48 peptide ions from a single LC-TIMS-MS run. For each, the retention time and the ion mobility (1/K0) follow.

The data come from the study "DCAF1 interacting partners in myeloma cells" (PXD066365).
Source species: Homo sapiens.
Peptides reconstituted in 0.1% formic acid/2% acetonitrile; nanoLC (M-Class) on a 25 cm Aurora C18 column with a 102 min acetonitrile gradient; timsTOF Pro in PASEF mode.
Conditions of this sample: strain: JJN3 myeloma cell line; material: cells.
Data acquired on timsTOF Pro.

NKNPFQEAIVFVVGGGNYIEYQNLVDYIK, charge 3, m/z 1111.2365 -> 1/K0 1.101, RT 115.8 min
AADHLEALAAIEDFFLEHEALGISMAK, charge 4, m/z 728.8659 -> 1/K0 0.979, RT 114.8 min
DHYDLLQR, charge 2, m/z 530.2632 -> 1/K0 0.864, RT 48.8 min
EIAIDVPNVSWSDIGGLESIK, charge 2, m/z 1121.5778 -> 1/K0 1.231, RT 108.4 min
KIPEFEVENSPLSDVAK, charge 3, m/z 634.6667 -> 1/K0 0.823, RT 83.6 min
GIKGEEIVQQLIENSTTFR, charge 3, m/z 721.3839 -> 1/K0 0.894, RT 103.4 min
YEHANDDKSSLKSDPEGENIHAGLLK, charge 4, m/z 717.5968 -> 1/K0 0.993, RT 49.4 min
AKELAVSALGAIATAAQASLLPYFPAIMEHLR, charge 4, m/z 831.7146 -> 1/K0 1.040, RT 118.7 min
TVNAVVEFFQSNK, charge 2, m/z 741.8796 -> 1/K0 0.995, RT 91.6 min
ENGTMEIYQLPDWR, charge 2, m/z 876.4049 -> 1/K0 1.069, RT 95.2 min
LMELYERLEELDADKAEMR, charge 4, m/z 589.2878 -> 1/K0 0.868, RT 92.9 min
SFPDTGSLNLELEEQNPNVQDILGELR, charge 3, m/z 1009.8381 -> 1/K0 1.016, RT 110.3 min
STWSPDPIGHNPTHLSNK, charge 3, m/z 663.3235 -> 1/K0 0.884, RT 54.5 min
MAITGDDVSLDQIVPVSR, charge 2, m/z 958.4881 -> 1/K0 1.137, RT 95.5 min
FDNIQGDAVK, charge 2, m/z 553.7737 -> 1/K0 0.866, RT 44.7 min
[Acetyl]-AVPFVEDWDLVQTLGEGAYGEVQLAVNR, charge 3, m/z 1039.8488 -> 1/K0 1.231, RT 119.2 min
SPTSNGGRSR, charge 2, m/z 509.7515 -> 1/K0 0.833, RT 38.8 min
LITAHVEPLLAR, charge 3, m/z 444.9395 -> 1/K0 0.836, RT 67.1 min
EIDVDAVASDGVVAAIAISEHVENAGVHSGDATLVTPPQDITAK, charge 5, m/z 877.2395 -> 1/K0 1.085, RT 112.3 min
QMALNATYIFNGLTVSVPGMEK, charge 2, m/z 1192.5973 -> 1/K0 1.280, RT 109.3 min
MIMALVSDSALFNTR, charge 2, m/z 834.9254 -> 1/K0 1.080, RT 101.2 min
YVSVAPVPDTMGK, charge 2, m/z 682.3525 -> 1/K0 0.940, RT 64.4 min
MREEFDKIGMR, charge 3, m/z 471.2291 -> 1/K0 0.763, RT 48.2 min
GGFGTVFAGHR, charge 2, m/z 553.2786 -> 1/K0 0.902, RT 50.1 min
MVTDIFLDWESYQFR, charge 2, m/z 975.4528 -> 1/K0 1.160, RT 112.2 min
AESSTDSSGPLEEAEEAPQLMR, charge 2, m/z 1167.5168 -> 1/K0 1.225, RT 87.1 min
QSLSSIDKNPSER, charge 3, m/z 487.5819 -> 1/K0 0.751, RT 37.6 min
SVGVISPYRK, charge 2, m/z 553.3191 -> 1/K0 0.883, RT 39.7 min
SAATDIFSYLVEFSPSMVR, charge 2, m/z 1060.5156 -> 1/K0 1.215, RT 116.8 min
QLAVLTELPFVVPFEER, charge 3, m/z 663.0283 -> 1/K0 0.958, RT 113.9 min
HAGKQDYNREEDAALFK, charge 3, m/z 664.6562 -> 1/K0 0.897, RT 41.2 min
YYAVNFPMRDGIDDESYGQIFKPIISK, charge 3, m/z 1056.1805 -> 1/K0 1.074, RT 100.7 min
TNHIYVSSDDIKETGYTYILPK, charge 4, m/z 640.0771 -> 1/K0 0.898, RT 81.8 min
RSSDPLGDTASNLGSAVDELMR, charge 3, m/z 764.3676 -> 1/K0 0.887, RT 100.5 min
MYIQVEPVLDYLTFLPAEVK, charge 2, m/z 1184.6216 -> 1/K0 1.305, RT 117.3 min
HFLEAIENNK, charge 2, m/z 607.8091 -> 1/K0 0.909, RT 50.3 min
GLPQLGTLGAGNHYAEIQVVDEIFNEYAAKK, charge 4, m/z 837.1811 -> 1/K0 1.035, RT 108.2 min
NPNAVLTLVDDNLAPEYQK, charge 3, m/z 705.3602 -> 1/K0 0.890, RT 97.8 min
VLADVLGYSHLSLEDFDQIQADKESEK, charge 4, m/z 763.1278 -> 1/K0 1.018, RT 99.0 min
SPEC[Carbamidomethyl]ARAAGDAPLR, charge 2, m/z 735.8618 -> 1/K0 1.052, RT 98.8 min
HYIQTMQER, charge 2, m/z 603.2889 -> 1/K0 0.915, RT 33.1 min
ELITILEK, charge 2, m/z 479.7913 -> 1/K0 0.831, RT 116.7 min
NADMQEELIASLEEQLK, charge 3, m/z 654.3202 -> 1/K0 0.924, RT 108.0 min
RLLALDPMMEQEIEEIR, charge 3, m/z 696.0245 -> 1/K0 0.901, RT 100.0 min
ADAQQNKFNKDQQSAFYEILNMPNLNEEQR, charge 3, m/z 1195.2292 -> 1/K0 1.116, RT 94.8 min
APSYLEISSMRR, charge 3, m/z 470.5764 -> 1/K0 0.791, RT 59.8 min
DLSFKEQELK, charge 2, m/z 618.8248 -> 1/K0 0.959, RT 55.0 min
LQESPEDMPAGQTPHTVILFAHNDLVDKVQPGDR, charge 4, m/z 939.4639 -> 1/K0 1.083, RT 88.1 min